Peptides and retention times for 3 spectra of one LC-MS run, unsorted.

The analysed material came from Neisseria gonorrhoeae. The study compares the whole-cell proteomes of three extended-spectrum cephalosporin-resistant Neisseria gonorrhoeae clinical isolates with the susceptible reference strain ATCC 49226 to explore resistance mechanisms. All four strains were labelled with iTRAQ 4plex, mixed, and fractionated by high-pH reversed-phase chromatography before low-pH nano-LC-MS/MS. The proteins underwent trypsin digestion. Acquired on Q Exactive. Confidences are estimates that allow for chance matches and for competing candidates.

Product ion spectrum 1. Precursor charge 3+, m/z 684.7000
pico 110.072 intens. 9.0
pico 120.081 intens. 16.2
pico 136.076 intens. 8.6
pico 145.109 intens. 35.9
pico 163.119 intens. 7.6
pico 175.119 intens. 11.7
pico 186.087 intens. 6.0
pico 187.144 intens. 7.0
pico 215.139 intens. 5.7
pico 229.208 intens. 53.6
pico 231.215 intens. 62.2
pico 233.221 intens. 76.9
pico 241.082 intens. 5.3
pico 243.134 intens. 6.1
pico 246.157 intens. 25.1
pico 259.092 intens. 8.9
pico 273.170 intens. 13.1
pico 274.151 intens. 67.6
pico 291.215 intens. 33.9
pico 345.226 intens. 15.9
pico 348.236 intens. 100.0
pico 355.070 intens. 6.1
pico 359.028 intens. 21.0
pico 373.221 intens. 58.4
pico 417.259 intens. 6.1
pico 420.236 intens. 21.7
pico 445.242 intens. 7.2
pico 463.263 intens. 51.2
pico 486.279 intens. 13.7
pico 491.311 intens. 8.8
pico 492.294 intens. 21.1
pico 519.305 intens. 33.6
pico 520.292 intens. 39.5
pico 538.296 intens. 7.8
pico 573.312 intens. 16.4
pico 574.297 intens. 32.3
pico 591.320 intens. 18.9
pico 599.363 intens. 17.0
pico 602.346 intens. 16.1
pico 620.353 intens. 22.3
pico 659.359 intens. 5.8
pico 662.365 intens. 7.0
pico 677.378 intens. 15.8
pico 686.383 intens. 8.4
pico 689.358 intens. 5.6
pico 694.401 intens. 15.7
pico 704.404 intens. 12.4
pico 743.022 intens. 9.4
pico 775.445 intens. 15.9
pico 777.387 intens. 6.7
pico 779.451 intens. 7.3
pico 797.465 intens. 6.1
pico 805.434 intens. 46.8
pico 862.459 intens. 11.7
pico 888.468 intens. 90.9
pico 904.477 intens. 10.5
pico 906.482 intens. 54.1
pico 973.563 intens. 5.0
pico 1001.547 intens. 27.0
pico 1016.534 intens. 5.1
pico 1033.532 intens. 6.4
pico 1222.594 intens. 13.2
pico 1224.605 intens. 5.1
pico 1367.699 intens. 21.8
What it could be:
1. (+144.10)-QFVTGQTIEEALQN(+0.98)GK(+144.10) (confidence 99%)
Interpreted peaks:
- imm. F, 120.081
- intact tag, 145.109
- internal GQ, 186.087
- internal TI-CO, 187.144
- internal TI, 215.139
- internal EE-H2O, 241.082
- internal IE, 243.134
- internal EE, 259.092
- b1, 273.170
- y1, 291.215
- y2, 348.236
- b2, 420.236
- y3, 463.263
- a3, 491.311
- b3, 519.305
- y4-H2O, 573.312
- y4-NH3, 574.297
- y4, 591.320
- b4-H2O, 602.346
- b4, 620.353
- b5-H2O, 659.359
- b5, 677.378
- y5, 704.404
- y6, 775.445
- b6, 805.434
- b7-H2O, 888.468
- b7, 906.482
- b8-H2O, 1001.547
- y8, 1033.532
tR = 72.5 min

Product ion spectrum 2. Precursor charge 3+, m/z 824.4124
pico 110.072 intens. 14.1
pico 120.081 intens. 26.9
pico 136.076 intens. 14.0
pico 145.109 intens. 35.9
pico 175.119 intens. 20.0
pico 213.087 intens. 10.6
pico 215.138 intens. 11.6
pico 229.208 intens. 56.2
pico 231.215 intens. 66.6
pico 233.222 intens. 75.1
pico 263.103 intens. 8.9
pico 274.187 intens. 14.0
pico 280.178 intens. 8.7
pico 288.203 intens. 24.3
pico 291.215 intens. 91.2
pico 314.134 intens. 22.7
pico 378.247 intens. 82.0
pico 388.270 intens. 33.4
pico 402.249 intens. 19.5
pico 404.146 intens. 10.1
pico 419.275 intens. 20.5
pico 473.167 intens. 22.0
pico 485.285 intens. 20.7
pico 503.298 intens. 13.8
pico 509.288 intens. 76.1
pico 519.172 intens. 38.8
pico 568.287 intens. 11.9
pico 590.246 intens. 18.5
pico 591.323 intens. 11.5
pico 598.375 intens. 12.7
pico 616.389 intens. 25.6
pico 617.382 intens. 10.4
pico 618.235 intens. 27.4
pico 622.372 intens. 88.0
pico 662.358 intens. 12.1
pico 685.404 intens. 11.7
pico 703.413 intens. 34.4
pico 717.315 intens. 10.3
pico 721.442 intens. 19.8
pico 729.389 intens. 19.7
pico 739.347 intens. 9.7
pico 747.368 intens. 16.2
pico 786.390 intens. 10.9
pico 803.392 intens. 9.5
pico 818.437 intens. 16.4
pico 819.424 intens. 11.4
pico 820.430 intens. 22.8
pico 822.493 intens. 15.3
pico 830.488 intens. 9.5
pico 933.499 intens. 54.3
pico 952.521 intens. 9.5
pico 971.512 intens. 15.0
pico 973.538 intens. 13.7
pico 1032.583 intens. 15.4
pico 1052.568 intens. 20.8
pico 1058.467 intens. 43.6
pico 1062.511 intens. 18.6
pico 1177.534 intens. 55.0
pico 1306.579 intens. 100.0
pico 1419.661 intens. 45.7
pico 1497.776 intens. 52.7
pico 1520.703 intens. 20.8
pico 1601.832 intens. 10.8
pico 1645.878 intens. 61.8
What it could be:
1. (+144.10)-LGSTLSN(+0.98)DEDEITETVLMSK(+144.10) (confidence 99%)
Interpreted peaks:
- intact tag, 145.109
- internal TL, 215.138
- y1-NH3, 274.187
- y1, 291.215
- y2, 378.247
- b3, 402.249
- b4-H2O, 485.285
- b4, 503.298
- y3, 509.288
- b5-H2O, 598.375
- y4, 622.372
- b6-H2O, 685.404
- b6, 703.413
- y5, 721.442
- b7, 818.437
- y6, 822.493
- y8, 1052.568
- b9, 1062.511
- b10, 1177.534
- b11, 1306.579
- b12, 1419.661
- b13, 1520.703
tR = 86.1 min

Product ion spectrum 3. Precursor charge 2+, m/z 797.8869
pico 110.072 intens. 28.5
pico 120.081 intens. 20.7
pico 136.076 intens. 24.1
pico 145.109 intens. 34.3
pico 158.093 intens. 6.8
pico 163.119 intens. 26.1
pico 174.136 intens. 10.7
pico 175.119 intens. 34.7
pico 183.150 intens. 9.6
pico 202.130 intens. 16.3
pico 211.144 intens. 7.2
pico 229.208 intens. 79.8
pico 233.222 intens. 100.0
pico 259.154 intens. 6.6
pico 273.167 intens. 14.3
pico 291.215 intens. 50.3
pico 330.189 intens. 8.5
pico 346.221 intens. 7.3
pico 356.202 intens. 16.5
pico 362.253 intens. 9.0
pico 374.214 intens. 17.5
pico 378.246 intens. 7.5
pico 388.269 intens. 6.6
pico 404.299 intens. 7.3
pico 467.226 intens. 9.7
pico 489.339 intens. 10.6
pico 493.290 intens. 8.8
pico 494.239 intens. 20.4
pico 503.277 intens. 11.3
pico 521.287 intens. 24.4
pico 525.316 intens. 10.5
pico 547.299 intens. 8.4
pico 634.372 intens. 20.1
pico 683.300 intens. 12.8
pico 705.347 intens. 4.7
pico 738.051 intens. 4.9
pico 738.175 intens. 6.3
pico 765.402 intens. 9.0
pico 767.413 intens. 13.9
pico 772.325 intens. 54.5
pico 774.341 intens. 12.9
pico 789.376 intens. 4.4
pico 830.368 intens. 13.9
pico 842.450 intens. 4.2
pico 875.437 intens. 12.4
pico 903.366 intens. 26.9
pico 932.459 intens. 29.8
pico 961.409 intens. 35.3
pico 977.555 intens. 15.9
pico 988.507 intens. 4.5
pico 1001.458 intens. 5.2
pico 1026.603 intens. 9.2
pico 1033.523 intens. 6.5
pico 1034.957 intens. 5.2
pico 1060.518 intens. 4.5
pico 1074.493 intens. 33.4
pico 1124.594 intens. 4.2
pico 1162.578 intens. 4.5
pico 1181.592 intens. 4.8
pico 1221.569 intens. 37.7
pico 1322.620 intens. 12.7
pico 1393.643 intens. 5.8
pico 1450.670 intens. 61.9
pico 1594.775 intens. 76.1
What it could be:
1. (+144.10)-GATFLMFSEYER (confidence 99%)
Interpreted peaks:
- imm. F, 120.081
- imm. Y, 136.076
- intact tag, 145.109
- y1-NH3, 158.093
- a1, 174.136
- y1, 175.119
- b1, 202.130
- b2, 273.167
- a3, 346.221
- b3-H2O, 356.202
- b3, 374.214
- y3, 467.226
- a4, 493.290
- b4-H2O, 503.277
- b4, 521.287
- b5, 634.372
- y5, 683.300
- b6, 765.402
- prec-NH3++, 789.376
- y6, 830.368
- y7, 961.409
- y8, 1074.493
- y9, 1221.569
- y10, 1322.620
- y11, 1393.643
- prec, 1594.775
tR = 82.4 min